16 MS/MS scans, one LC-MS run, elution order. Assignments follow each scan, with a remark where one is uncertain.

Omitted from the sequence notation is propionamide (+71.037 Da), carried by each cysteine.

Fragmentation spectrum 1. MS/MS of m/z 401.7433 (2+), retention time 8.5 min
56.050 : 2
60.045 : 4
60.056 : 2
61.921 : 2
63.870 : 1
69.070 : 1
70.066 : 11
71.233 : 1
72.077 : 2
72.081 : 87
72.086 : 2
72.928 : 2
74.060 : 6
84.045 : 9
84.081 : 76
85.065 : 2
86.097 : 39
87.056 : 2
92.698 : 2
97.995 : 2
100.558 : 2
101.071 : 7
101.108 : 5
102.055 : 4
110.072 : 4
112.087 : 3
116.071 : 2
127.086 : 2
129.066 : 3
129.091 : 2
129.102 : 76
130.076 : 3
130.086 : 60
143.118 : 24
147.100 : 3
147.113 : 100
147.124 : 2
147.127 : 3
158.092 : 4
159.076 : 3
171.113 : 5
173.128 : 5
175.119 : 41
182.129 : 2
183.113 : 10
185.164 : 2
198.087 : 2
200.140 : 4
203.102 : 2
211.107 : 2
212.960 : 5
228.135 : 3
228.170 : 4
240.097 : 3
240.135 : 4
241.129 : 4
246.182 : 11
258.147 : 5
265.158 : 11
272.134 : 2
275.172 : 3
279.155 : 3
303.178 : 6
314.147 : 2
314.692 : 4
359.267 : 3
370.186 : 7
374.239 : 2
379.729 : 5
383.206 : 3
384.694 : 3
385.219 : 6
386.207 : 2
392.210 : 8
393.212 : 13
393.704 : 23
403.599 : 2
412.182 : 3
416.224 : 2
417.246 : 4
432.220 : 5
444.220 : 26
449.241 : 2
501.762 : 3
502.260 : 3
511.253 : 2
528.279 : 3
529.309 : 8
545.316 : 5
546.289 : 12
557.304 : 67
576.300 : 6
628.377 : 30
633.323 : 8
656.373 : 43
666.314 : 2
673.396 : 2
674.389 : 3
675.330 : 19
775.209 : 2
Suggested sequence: unidentified
Observed mass: 801.472 Da

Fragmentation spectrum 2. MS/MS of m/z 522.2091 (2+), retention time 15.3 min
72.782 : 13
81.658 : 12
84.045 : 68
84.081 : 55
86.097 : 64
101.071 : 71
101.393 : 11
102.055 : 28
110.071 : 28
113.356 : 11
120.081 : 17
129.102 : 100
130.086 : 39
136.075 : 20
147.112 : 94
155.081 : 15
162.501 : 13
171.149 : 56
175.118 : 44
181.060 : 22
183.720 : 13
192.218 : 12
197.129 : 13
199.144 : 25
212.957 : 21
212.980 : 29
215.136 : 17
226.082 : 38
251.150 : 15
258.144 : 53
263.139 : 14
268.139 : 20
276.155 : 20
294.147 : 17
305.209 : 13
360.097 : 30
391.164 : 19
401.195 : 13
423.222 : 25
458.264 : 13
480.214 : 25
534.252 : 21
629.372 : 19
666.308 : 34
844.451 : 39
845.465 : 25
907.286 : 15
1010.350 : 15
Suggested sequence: unidentified
Observed mass: 1042.404 Da

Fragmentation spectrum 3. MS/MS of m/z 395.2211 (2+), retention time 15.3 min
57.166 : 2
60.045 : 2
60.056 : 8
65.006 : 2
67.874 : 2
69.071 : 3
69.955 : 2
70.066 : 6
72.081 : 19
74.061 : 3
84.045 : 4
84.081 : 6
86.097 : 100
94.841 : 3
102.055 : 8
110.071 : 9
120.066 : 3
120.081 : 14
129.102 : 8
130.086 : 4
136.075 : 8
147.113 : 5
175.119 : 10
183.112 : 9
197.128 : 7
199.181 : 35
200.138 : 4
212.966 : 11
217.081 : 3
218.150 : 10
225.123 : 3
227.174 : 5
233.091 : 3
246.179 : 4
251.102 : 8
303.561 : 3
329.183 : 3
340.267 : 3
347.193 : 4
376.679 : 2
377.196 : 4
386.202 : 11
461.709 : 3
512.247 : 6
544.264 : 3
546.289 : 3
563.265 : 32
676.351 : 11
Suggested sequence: ILSEEAK (0.75); else anything else (0.25)
Observed mass: 788.428 Da
Labelled peaks: immonium S = 60.045 | immonium E-H2O = 84.045 | immonium K-NH3 = 84.081 | immonium L/I = 86.097 | immonium E = 102.055 | y1-H2O = 129.102 | y1-NH3 = 130.086 | y1 = 147.113 | a2 = 199.181 | y2-H2O = 200.138 | internal SE = 217.081 | y2 = 218.150 | b2 = 227.174 | y3-H2O = 329.183 | y3 = 347.193 | y5 = 563.265 | y6 = 676.351

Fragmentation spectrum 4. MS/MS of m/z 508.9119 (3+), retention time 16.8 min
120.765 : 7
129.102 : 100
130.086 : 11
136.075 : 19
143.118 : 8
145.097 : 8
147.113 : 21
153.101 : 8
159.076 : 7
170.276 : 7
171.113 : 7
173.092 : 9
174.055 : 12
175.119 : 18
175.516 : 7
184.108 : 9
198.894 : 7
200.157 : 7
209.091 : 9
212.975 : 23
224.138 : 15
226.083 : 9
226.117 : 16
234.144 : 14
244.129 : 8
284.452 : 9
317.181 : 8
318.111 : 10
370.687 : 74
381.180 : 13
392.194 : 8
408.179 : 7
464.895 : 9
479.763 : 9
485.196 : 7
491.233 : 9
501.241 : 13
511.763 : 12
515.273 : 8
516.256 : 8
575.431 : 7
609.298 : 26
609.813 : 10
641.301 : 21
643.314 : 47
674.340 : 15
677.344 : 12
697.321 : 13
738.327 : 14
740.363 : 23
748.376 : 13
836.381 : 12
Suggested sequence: DKGSDGVKELDSM(ox)K (0.95)
Observed mass: 1523.714 Da
Labelled peaks: y1-H2O = 129.102 | y1-NH3 = 130.086 | y1 = 147.113 | b2-H2O = 226.117 | b2 = 244.129 | y3-CH4SO = 317.181 | y3 = 381.180 | y9-CH4SO++ = 479.763 | b5-H2O = 485.196 | y9++ = 511.763 | y5 = 609.298 | y12++ = 641.301 | y6 = 738.327

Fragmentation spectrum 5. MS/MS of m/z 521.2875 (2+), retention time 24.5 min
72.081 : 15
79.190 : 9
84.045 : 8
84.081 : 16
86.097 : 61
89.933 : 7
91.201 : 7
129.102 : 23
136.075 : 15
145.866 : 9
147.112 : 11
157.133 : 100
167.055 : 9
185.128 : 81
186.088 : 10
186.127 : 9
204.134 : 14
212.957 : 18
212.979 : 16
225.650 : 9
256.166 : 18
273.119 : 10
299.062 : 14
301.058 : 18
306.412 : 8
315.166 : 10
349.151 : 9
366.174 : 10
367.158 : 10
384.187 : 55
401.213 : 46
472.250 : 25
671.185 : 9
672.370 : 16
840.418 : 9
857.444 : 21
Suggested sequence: unknown
Observed mass: 1040.560 Da

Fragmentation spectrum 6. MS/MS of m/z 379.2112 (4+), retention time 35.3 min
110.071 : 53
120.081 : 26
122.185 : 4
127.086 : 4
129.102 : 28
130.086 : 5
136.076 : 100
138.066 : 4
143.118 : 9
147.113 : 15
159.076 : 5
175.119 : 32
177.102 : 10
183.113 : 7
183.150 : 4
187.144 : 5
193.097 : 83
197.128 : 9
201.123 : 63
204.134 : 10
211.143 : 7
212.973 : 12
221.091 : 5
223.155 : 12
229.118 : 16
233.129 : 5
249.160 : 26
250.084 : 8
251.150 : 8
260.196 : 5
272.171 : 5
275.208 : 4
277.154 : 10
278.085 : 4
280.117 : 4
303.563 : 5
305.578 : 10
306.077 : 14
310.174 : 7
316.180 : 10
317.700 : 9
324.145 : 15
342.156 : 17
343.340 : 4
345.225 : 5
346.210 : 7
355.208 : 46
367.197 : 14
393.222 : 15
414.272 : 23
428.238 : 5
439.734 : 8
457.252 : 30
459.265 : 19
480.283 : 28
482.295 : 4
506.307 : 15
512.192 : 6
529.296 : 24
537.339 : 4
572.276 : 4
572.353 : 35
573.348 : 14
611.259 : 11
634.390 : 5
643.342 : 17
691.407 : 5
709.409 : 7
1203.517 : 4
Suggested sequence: IDAMHGVVGPYVKK (0.85); else anything else (0.15)
Observed mass: 1512.816 Da
Labelled peaks: immonium H = 110.071 | y1-H2O = 129.102 | y1-NH3 = 130.086 | immonium Y = 136.076 | y1 = 147.113 | a2 = 201.123 | b2 = 229.118 | y2 = 275.208 | y5++ = 317.700 | y6++ = 346.210 | internal HGVV = 393.222 | y4 = 537.339 | y5 = 634.390 | y6 = 691.407

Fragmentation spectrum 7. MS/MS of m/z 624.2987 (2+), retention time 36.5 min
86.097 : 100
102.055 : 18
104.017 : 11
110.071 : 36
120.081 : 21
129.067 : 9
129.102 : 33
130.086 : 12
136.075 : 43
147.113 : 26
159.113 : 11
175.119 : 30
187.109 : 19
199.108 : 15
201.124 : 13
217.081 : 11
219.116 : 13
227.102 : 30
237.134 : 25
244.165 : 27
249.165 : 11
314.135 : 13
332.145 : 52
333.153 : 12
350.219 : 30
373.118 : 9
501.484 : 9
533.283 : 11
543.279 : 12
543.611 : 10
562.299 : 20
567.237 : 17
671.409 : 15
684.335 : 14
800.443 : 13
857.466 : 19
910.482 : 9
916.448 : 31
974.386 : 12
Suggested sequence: VHLPDPQEPES (0.75); else anything else (0.25)
Observed mass: 1246.583 Da
Labelled peaks: immonium L/I = 86.097 | immonium E = 102.055 | immonium H = 110.071 | y2-H2O = 217.081 | b2 = 237.134 | y3-H2O = 314.135 | y3 = 332.145 | b3 = 350.219 | b5 = 562.299 | internal PDPQE = 567.237 | b8 = 916.448

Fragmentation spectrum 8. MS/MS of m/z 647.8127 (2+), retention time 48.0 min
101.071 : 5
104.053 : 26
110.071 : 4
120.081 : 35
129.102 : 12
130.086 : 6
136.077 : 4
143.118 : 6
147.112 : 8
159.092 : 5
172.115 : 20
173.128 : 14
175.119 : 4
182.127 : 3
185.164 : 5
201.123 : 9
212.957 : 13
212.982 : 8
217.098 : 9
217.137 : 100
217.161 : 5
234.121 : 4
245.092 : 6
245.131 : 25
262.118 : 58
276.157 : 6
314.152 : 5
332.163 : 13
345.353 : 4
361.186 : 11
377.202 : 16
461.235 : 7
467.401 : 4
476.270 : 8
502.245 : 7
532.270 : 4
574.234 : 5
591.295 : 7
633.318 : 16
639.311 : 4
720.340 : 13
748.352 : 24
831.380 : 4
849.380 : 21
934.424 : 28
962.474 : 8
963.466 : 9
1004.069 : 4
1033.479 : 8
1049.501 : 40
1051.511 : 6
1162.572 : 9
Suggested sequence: NAFLESELDEK (0.75); else NFALESELDEK (0.15)
Two adjacent residues could be the other way round.
Observed mass: 1293.611 Da
Labelled peaks under the best match: immonium F = 120.081 | y1-H2O = 129.102 | y1-NH3 = 130.086 | y1 = 147.112 | y2 = 276.157 | y5 = 633.318 | y6 = 720.340 | y7-H2O = 831.380 | y7 = 849.380 | y8 = 962.474 | y10-H2O = 1162.572
Apparently also in the isolation window: MLSLEEDVTEK [z=2] - b2 = 245.131 | b3 = 332.163 | y3 = 377.202 | y4 = 476.270 | y5 = 591.295 | y9 = 1049.501

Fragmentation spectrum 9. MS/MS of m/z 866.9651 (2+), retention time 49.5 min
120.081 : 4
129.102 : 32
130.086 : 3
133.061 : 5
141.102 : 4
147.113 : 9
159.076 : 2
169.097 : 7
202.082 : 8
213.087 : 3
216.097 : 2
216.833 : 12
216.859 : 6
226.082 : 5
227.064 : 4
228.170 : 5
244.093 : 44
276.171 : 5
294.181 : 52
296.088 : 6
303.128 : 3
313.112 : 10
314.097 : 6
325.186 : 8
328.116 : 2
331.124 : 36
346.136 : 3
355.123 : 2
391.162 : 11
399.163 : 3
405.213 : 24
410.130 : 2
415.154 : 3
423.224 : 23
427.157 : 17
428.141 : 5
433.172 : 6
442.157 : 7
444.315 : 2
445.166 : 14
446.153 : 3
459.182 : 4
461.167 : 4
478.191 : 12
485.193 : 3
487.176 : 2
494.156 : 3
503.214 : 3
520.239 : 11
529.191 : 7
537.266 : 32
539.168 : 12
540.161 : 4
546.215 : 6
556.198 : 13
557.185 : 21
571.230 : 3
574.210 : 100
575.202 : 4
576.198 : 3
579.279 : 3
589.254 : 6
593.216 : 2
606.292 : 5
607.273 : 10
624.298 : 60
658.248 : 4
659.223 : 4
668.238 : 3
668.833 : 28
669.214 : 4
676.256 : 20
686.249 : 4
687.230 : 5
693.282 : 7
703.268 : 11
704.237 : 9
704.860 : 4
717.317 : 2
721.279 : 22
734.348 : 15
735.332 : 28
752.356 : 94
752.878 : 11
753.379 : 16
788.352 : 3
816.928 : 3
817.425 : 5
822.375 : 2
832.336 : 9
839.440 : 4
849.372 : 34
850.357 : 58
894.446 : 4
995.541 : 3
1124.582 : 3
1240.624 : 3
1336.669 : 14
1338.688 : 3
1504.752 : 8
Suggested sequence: unidentified
Observed mass: 1731.916 Da
Part of the spectrum fits: VKPAPDETSFSEALLK [z=2] - y1 = 147.113 | b2 = 228.170 | y4 = 444.315 | y9 = 995.541 | y10 = 1124.582 | y12 = 1336.669 | y14 = 1504.752

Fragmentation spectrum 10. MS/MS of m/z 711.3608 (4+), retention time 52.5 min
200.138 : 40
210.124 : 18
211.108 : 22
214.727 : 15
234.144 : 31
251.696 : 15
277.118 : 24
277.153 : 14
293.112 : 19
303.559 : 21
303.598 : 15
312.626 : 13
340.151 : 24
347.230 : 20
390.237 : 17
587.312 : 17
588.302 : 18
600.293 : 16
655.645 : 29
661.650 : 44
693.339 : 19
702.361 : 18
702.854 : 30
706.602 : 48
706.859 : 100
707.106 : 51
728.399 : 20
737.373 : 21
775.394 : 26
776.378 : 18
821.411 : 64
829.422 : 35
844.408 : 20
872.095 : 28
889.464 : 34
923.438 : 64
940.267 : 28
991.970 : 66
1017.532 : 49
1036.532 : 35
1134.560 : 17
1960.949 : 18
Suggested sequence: none found
Observed mass: 2841.414 Da

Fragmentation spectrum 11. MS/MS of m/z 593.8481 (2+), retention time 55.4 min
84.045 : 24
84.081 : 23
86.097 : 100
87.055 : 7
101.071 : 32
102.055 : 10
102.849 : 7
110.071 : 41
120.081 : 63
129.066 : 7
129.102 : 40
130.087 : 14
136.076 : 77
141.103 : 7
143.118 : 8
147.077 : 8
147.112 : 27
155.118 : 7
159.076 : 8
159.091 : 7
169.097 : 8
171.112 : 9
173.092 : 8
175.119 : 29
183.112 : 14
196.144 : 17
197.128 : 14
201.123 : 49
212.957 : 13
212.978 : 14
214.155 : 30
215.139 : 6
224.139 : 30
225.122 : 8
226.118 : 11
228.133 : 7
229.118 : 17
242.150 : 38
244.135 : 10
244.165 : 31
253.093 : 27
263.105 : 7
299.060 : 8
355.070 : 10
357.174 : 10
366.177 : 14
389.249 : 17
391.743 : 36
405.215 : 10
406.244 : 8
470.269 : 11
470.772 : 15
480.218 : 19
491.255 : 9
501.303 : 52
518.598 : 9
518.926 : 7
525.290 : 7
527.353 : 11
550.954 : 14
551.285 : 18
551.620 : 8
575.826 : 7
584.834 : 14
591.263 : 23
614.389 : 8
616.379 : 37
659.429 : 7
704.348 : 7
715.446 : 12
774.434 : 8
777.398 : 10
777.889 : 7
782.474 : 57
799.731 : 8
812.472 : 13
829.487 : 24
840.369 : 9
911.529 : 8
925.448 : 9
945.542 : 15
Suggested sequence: QLYPALPLGSK (0.50); else anything else (0.50)
Observed mass: 1185.682 Da
Labelled peaks: immonium Q-NH3 = 84.045 | immonium K-NH3 = 84.081 | immonium L/I = 86.097 | a1 = 101.071 | y1-H2O = 129.102 | y1-NH3 = 130.087 | immonium Y = 136.076 | y1 = 147.112 | a2 = 214.155 | b2-H2O = 224.139 | b2-NH3 = 225.122 | b2 = 242.150 | y8++ = 391.743 | b3 = 405.215 | y5 = 501.303 | prec-H2O++ = 584.834 | y6 = 614.389 | y8 = 782.474 | y9 = 945.542

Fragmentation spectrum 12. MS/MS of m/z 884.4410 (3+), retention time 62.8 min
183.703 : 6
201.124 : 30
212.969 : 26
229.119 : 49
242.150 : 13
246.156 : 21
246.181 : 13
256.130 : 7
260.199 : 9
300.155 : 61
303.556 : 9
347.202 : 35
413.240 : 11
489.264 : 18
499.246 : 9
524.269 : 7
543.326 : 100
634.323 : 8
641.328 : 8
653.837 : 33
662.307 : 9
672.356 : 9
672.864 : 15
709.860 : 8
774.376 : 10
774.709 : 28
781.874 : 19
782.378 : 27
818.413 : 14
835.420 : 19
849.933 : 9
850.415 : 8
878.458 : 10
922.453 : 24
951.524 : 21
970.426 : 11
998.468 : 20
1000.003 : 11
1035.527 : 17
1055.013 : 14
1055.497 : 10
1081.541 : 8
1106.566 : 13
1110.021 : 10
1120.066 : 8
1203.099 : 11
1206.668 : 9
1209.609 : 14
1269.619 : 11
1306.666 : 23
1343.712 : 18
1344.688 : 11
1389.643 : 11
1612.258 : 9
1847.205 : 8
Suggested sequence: unknown
Observed mass: 2650.301 Da

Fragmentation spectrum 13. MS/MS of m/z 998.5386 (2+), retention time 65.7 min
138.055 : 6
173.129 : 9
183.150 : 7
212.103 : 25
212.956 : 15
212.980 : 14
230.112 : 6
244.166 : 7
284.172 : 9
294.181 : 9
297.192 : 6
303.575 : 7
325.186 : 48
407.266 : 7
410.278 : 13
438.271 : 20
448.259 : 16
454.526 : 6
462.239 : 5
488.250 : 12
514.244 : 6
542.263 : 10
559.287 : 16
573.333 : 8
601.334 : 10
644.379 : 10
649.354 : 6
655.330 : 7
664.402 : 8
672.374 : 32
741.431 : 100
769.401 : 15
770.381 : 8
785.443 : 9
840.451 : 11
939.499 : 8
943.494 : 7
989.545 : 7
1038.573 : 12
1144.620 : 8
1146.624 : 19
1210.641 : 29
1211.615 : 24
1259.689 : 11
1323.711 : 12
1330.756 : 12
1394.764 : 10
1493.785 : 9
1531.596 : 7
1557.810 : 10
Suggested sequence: unidentified
Observed mass: 1995.063 Da
Part of the spectrum fits: IPNIYAIGDVVAGPM(ox)LAHK [z=2] - y2 = 284.172 | b3 = 325.186 | b4 = 438.271 | b5 = 601.334 | b6 = 672.374 | y7 = 769.401 | y10 = 1038.573 | y13 = 1323.711 | y15 = 1557.810

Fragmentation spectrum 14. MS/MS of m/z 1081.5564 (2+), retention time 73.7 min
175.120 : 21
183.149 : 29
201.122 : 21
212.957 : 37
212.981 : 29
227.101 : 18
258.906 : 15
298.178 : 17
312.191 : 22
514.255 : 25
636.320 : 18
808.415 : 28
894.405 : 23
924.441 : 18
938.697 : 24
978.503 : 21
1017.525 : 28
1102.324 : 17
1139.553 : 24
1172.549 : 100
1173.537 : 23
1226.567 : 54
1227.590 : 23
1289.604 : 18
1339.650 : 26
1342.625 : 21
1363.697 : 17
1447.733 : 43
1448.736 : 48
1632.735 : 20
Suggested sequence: unknown
Observed mass: 2161.098 Da

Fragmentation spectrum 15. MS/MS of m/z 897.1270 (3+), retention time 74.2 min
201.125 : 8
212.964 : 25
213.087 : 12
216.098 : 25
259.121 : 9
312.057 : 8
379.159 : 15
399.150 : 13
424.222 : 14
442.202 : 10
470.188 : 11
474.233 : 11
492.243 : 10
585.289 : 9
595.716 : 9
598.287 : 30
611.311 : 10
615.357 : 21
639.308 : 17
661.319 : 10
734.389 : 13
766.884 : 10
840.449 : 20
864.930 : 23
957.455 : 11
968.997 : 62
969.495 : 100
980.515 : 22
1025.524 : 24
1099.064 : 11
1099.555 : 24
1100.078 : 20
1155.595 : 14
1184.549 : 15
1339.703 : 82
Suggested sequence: unidentified
Observed mass: 2688.359 Da

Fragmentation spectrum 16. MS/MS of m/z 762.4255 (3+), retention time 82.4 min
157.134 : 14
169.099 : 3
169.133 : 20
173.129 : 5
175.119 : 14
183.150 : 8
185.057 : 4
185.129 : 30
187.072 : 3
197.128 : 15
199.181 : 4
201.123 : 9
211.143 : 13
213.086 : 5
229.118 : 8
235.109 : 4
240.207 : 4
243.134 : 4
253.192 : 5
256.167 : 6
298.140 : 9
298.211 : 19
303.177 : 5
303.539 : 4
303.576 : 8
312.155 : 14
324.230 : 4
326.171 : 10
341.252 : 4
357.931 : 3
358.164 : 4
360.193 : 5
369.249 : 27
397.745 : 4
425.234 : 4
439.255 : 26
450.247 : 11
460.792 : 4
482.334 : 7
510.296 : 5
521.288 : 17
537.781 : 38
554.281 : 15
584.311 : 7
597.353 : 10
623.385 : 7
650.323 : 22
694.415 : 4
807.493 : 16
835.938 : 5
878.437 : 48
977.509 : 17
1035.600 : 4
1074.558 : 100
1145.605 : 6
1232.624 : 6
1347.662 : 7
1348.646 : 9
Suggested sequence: no reliable match
Observed mass: 2284.255 Da

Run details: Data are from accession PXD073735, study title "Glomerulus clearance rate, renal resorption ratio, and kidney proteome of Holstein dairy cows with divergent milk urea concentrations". The sample was taken from Bos taurus. Recorded for this sample: strain: German Holstein; material: kidney cortex and medulla; medium: total mixed ration, 15% crude protein. The peptides result from digestion with trypsin. Instrument: Q Exactive HF.